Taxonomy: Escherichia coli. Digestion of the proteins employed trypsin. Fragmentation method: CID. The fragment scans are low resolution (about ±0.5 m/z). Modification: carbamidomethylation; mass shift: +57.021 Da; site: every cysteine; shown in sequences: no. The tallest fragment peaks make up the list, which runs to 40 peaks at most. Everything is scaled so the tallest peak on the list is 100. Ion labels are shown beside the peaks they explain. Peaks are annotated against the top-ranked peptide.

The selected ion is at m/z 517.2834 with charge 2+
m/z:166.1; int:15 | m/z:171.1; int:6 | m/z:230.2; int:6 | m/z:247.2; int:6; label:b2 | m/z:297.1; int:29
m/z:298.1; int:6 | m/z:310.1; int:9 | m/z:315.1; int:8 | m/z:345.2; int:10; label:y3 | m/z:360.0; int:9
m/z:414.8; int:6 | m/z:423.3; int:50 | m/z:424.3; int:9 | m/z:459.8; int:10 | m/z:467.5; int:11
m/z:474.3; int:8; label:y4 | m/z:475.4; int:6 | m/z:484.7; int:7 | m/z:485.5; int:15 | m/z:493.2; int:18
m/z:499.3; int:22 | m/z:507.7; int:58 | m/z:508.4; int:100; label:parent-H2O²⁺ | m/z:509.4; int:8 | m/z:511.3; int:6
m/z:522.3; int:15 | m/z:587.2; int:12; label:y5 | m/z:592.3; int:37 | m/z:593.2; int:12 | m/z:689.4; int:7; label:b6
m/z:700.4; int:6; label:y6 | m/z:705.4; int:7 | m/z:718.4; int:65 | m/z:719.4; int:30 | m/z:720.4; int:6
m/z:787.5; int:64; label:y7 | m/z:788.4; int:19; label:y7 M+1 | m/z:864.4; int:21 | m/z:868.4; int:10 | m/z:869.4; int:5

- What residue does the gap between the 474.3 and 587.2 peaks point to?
  The residue mass of leucine or isoleucine (L/I) is 113.1, which matches the gap of 112.9.

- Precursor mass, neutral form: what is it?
  1032.552 Da, calculated as (m/z − 1.00728) × 2.

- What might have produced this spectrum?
  VM(ox)SLLEPTK
Confidence: near certain

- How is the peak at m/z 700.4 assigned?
  The peak at m/z 700.4 is assigned to y6, which represents the last 6 residues (LLEPTK), charge 1+.

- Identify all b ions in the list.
  b2 and b6.

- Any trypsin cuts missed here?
  No.